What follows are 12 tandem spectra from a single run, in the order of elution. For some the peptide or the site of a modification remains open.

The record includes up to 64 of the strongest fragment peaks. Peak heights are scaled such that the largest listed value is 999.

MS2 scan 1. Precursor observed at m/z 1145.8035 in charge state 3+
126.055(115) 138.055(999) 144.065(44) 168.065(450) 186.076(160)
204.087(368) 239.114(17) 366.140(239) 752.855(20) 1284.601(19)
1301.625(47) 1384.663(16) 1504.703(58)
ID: no peptide assigned
Precursor neutral mass: 3434.389 Da

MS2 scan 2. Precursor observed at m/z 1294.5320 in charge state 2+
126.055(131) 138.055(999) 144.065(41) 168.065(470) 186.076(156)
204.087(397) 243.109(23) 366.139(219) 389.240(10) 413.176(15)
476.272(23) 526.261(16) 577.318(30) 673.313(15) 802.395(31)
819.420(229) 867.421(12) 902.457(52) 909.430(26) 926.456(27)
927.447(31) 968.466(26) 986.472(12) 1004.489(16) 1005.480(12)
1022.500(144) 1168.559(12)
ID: N(+1768.64)QTSLEK, very likely, 90%
Precursor neutral mass: 2587.049 Da
Ion assignments:
- y3, 389.240
- y4, 476.272
- y5, 577.318
- b2, 243.109
- b6, 673.313
- b4-H2O, 413.176
- b5-H2O, 526.261
- ox HexNAc fragment, 138.055
- ox HexNAc fragment, 144.065
- ox HexNAc-2H2O, 168.065
- ox HexNAc-H2O, 186.076
- ox HexNAc, 204.087
- ox HexHexNAc, 366.139
- Y0, 819.420
- Y1, 1022.500
- Y1+Fuc, 1168.559

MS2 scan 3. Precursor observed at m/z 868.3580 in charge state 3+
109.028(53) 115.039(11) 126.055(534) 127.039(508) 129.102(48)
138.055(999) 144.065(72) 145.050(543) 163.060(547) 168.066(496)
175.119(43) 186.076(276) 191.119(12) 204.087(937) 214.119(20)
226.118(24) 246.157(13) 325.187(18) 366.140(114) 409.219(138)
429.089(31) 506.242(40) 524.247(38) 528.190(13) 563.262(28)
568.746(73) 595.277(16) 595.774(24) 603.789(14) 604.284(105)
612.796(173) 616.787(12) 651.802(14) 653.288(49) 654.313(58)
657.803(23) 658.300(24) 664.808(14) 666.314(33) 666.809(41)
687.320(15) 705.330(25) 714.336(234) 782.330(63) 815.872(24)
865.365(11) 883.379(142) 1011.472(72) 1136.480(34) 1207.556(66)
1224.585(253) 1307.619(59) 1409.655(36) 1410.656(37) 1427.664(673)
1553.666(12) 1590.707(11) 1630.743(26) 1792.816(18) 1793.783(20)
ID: VN(+1378.48)KTEEDYAR, very likely, 90%
Precursor neutral mass: 2602.052 Da
Ion assignments:
- y1, 175.119
- y2, 246.157
- y3, 409.219
- y4, 524.247
- y5, 653.288
- y6, 782.330
- y7, 883.379
- y8, 1011.472
- y8^2+, 506.242
- y9^2+, 563.262
- b2, 214.119
- y7-H2O, 865.365
- b3-NH3, 325.187
- ox HexNAc fragment, 138.055
- ox HexNAc fragment, 144.065
- ox HexNAc-2H2O, 168.066
- ox HexNAc-H2O, 186.076
- ox HexNAc, 204.087
- ox HexHexNAc, 366.140
- ox Hex2HexNAc, 528.190
- Y0^2+, 612.796
- Y1^2+, 714.336
- Y2^2+, 815.872
- Y0, 1224.585
- Y1, 1427.664
- Y2, 1630.743

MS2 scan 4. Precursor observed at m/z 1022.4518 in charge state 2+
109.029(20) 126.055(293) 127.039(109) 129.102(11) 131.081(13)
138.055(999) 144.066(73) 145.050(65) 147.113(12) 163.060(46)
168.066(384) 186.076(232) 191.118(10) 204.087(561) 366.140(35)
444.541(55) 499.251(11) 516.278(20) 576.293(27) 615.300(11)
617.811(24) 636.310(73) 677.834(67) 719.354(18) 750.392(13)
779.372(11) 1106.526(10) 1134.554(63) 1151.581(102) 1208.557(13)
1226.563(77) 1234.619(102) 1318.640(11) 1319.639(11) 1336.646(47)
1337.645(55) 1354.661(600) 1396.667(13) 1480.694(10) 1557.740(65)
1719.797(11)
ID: ASSSFRPN(+892.32)GTK, very likely, 90%
Precursor neutral mass: 2042.889 Da
Ion assignments:
- y1, 147.113
- y5, 516.278
- b6, 636.310
- y1-H2O, 129.102
- y5-NH3, 499.251
- a2, 131.081
- ox HexNAc fragment, 138.055
- ox HexNAc fragment, 144.066
- ox HexNAc-2H2O, 168.066
- ox HexNAc-H2O, 186.076
- ox HexNAc, 204.087
- ox HexHexNAc, 366.140
- Y0^2+, 576.293
- Y1^2+, 677.834
- Y2^2+, 779.372
- Y0, 1151.581
- Y1, 1354.661
- Y2, 1557.740
- Y3, 1719.797

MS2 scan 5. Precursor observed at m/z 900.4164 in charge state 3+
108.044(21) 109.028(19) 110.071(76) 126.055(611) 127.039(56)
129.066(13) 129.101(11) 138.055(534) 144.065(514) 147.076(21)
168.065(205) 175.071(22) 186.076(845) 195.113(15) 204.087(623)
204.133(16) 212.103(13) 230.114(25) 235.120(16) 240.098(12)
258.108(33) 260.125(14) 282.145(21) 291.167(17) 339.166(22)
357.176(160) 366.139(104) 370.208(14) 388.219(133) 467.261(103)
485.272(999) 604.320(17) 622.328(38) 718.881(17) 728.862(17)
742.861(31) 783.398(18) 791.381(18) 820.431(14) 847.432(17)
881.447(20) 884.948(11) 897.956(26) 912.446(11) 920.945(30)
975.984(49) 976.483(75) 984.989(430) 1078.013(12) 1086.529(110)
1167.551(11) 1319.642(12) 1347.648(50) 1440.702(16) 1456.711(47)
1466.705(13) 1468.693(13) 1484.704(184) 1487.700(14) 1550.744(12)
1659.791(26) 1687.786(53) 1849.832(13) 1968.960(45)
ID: SSTQEATGRAVSTAHPPSGK plus O-linked sugar of composition HexNAc2Hex2 (+730.264 Da), site not determined, very likely, 90%
Precursor neutral mass: 2698.227 Da
Ion assignments:
- y2, 204.133
- y3, 291.167
- y4, 388.219
- y5, 485.272
- y6, 622.328
- y9, 881.447
- y12^2+, 604.320
- y15^2+, 718.881
- y16^2+, 783.398
- y17^2+, 847.432
- y18^2+, 897.956
- b2, 175.071
- b14, 1347.648
- b15, 1484.704
- b15^2+, 742.861
- b16^2+, 791.381
- y1-H2O, 129.101
- y4-H2O, 370.208
- y5-H2O, 467.261
- b3-H2O, 258.108
- b15-H2O, 1466.705
- a2, 147.076
- a15, 1456.711
- ox HexNAc fragment, 138.055
- ox HexNAc fragment, 144.065
- ox HexNAc-2H2O, 168.065
- ox HexNAc-H2O, 186.076
- ox HexNAc, 204.087
- ox HexHexNAc, 366.139
- Y0^2+, 984.989
- Y1^2+, 1086.529
- Y0, 1968.960
- int(PP), 195.113
- int(TQ-H2O), 212.103
- int(TQ), 230.114
- int(HP), 235.120
- int(STA), 260.125
- int(PPS), 282.145
- int(PPSG), 339.166
- imm(H), 110.071

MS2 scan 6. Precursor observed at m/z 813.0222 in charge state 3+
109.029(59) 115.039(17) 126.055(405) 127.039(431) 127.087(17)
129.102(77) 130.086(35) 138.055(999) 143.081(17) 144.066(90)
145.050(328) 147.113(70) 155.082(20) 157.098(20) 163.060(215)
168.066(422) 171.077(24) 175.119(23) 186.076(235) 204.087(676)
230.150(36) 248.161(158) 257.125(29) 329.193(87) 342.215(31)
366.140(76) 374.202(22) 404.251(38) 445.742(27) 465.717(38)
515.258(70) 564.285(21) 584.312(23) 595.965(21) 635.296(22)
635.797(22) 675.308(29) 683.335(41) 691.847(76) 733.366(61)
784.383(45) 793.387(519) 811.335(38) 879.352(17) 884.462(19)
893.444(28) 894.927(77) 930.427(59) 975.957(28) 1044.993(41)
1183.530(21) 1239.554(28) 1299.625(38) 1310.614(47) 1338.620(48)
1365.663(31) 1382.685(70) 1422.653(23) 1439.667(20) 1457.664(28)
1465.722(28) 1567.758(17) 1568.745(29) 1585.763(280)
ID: LYRGNNTC(+57.02)GVTK plus an N-glycan of composition HexNAc2Hex4 (+1054.370 Da), site not determined, very likely, 90%
Precursor neutral mass: 2436.045 Da
Ion assignments:
- y1, 147.113
- y2, 248.161
- y4, 404.251
- y5, 564.285
- y1-H2O, 129.102
- y1-NH3, 130.086
- y2-H2O, 230.150
- ox HexNAc fragment, 138.055
- ox HexNAc fragment, 144.066
- ox HexNAc-2H2O, 168.066
- ox HexNAc-H2O, 186.076
- ox HexNAc, 204.087
- ox HexHexNAc, 366.140
- Y0^2+, 691.847
- Y1^2+, 793.387
- Y2^2+, 894.927
- Y3^2+, 975.957
- Y0, 1382.685
- Y1, 1585.763
- int(GV), 157.098

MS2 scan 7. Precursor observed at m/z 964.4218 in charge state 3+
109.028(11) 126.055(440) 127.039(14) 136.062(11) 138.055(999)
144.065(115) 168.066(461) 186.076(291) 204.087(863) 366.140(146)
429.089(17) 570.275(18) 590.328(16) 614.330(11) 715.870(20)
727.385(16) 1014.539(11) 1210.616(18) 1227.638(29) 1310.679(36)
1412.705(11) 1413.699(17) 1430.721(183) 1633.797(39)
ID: VN(+1663.61)SSLHSQISR, very likely, 90%
Precursor neutral mass: 2890.244 Da
Ion assignments:
- y5, 590.328
- y6, 727.385
- y9, 1014.539
- ox HexNAc fragment, 138.055
- ox HexNAc fragment, 144.065
- ox HexNAc-2H2O, 168.066
- ox HexNAc-H2O, 186.076
- ox HexNAc, 204.087
- ox HexHexNAc, 366.140
- Y0^2+, 614.330
- Y1^2+, 715.870
- Y0, 1227.638
- Y1, 1430.721
- Y2, 1633.797

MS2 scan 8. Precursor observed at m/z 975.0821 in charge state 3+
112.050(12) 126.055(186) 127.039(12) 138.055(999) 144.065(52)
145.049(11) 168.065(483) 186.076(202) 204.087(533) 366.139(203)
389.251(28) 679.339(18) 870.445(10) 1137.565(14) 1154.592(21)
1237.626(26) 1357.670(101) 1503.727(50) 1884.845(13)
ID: GN(+1768.64)ISAAHDITR, very likely, 90%
Precursor neutral mass: 2922.224 Da
Ion assignments:
- y3, 389.251
- y8, 870.445
- ox HexNAc fragment, 138.055
- ox HexNAc fragment, 144.065
- ox HexNAc-2H2O, 168.065
- ox HexNAc-H2O, 186.076
- ox HexNAc, 204.087
- ox HexHexNAc, 366.139
- Y1^2+, 679.339
- Y0, 1154.592
- Y1, 1357.670
- Y1+Fuc, 1503.727
- Y4, 1884.845

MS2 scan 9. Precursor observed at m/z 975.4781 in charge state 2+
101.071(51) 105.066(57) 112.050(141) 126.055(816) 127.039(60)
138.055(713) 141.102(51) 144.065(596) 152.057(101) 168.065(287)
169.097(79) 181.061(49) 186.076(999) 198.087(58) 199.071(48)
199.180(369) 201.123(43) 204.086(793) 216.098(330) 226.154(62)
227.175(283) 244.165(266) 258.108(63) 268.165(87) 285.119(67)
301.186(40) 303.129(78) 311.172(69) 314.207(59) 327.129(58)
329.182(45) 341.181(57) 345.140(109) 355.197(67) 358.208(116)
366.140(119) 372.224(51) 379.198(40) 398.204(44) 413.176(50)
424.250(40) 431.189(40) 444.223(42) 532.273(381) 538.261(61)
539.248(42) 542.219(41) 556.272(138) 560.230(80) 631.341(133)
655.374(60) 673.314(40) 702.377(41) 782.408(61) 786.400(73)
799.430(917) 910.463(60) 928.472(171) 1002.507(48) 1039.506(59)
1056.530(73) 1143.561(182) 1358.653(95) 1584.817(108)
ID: ILSQSQEPAVSSNPK plus O-linked sugar of composition HexNAc1Hex1 (+365.132 Da), site not determined, very likely, 90%
Precursor neutral mass: 1948.942 Da
Ion assignments:
- y2, 244.165
- y3, 358.208
- y5, 532.273
- y6, 631.341
- y7, 702.377
- y8, 799.430
- y9, 928.472
- y10, 1056.530
- y11, 1143.561
- y13, 1358.653
- b2, 227.175
- b3, 314.207
- b7, 786.400
- y2-H2O, 226.154
- y3-NH3, 341.181
- y8-NH3, 782.408
- y9-H2O, 910.463
- y10-NH3, 1039.506
- b4-H2O, 424.250
- a2, 199.180
- ox HexNAc fragment, 138.055
- ox HexNAc fragment, 144.065
- ox HexNAc-2H2O, 168.065
- ox HexNAc-H2O, 186.076
- ox HexNAc, 204.086
- ox HexHexNAc, 366.140
- Y0, 1584.817
- int(PA-CO), 141.102
- int(PA), 169.097
- int(SQ-H2O), 198.087
- int(LS), 201.123
- int(SQ), 216.098
- int(QE), 258.108
- int(PAV), 268.165
- int(SQS-H2O), 285.119
- int(SQS), 303.129
- int(LSQ-H2O), 311.172
- int(SQE-H2O), 327.129
- int(LSQ), 329.182
- int(SQE), 345.140
- int(PAVS), 355.197
- int(SQSQ), 431.189
- int(PAVSSN), 556.272
- imm(Q), 101.071

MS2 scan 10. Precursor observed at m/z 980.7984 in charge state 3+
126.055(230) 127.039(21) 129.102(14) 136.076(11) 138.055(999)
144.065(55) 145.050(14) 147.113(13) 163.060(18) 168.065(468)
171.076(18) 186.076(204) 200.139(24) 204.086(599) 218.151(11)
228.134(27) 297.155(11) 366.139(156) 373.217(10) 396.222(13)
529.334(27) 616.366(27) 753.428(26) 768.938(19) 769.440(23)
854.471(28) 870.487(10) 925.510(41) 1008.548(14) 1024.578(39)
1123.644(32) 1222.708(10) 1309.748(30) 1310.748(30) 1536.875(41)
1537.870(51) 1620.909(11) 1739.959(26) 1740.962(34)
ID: NISVVVATHSPTLAK with an N-glycan of about 1404 Da, composition not settled, very likely, 90%
Precursor neutral mass: 2939.373 Da
Ion assignments:
- y1, 147.113
- y2, 218.151
- y5, 529.334
- y6, 616.366
- y7, 753.428
- y8, 854.471
- y9, 925.510
- y10, 1024.578
- y11, 1123.644
- y12, 1222.708
- y13, 1309.748
- b2, 228.134
- b10, 1008.548
- y1-H2O, 129.102
- b3-H2O, 297.155
- b4-H2O, 396.222
- a2, 200.139
- ox HexNAc fragment, 138.055
- ox HexNAc fragment, 144.065
- ox HexNAc-2H2O, 168.065
- ox HexNAc-H2O, 186.076
- ox HexNAc, 204.086
- ox HexHexNAc, 366.139
- Y0^2+, 768.938
- Y1^2+, 870.487
- Y0, 1536.875
- Y1, 1739.959
- Y0^2+ isotope, 769.440
- y13 isotope, 1310.748
- Y0 isotope, 1537.870
- Y1 isotope, 1740.962

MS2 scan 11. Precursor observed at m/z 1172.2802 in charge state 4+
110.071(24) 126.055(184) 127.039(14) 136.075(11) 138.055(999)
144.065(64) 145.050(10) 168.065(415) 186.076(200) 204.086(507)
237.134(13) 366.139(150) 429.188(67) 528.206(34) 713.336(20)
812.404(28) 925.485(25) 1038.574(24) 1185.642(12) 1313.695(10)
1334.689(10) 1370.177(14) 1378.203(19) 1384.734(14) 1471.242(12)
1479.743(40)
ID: YQHVGQVLLFQAPEAGGRWNQTQK, glycosylated (about 1931 Da of glycan, composition uncertain), very likely, 90%
Precursor neutral mass: 4685.092 Da
Ion assignments:
- b3, 429.188
- b6, 713.336
- b7, 812.404
- b8, 925.485
- b9, 1038.574
- b10, 1185.642
- b11, 1313.695
- b12, 1384.734
- ox HexNAc fragment, 138.055
- ox HexNAc fragment, 144.065
- ox HexNAc-2H2O, 168.065
- ox HexNAc-H2O, 186.076
- ox HexNAc, 204.086
- ox HexHexNAc, 366.139
- Y0^2+, 1378.203
- Y1^2+, 1479.743
- int(HV), 237.134
- imm(H), 110.071
- imm(Y), 136.075

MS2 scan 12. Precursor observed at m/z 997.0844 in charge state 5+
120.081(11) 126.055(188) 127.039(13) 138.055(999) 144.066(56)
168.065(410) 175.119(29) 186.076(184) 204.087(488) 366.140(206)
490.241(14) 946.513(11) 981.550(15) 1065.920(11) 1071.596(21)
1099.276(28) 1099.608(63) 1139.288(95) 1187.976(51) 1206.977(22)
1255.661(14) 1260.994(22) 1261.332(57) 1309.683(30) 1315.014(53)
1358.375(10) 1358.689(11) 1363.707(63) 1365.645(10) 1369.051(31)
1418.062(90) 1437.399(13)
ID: no reliable match
Precursor neutral mass: 4980.386 Da

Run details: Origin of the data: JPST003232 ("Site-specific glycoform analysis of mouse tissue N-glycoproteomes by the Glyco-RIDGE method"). Taxon: Mus musculus. The study maps site-specific N-glycoforms across six mouse tissues (kidney, liver, pancreas, spleen, stomach, testis) to compare glycan heterogeneity between tissues. It uses an MS1-based glycopeptide detection method (Glyco-RIDGE). Glycopeptides were desialylated and some were fractionated on reversed-phase (ODS) before LC-MS. Sample details: material: spleen. Enzyme: trypsin. Tandem mass spectra were obtained on LTQ Orbitrap Velos.